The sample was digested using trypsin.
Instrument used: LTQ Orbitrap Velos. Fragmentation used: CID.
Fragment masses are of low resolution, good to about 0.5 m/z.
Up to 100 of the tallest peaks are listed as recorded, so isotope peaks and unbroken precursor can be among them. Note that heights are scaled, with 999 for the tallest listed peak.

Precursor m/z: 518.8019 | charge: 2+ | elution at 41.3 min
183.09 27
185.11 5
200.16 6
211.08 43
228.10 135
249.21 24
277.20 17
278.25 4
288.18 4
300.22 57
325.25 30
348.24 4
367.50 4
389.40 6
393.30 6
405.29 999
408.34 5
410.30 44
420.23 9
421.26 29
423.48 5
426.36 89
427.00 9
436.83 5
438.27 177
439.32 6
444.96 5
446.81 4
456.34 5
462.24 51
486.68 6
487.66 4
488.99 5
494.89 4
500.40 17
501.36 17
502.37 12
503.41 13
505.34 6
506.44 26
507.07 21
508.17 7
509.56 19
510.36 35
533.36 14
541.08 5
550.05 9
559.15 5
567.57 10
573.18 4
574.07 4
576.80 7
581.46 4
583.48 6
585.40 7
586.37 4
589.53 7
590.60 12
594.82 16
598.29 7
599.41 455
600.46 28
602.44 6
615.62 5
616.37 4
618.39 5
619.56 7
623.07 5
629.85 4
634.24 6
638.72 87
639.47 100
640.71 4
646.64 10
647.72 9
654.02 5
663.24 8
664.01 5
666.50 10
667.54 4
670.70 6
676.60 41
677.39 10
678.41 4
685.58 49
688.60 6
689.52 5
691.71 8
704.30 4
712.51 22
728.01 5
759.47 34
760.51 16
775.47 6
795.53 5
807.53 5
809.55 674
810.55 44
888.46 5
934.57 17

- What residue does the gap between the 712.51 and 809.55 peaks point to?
  Difference 97.04, in line with proline (P) (residue mass 97.05).

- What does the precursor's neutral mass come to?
  1035.589 Da, found by subtracting 1.00728 from the m/z and multiplying the difference by 2.

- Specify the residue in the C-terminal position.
  R (arginine).

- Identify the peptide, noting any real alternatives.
  INPLPPVMR
How sure: high, 99%

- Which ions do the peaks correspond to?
  405.29 → y3
599.41 → y5
300.22 → y5++
712.51 → y6
809.55 → y7
462.24 → y8++
228.10 → b2
325.25 → b3
438.27 → b4
211.08 → b2-NH3
421.26 → b4-NH3
410.30 → a4
439.32 → b4 isotope
600.46 → y5 isotope
810.55 → y7 isotope

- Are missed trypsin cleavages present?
  None.

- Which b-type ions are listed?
  b2, b3 and b4.